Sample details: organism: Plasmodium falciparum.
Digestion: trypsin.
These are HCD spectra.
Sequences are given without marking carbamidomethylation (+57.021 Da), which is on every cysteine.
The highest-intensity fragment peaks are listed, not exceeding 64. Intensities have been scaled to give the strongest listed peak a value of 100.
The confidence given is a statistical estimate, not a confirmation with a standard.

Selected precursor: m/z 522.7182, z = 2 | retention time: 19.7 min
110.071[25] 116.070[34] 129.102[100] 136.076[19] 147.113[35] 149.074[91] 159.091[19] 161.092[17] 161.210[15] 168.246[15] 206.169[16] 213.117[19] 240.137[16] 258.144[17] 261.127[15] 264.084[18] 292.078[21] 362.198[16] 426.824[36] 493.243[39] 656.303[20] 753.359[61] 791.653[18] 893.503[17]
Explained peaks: y1-H2O at 129.102 | imm(Y) at 136.076 | y1 at 147.113 | a2 at 264.084 | b2 at 292.078 | y4 at 493.243 | y5 at 656.303 | y6 at 753.359
Best candidate: MCPYMNTK (99%)
Theoretical neutral mass: 1043.4238 Da | Precursor error: -1.9 ppm | Matched intensity: 45% | Observed mass: 1043.422 Da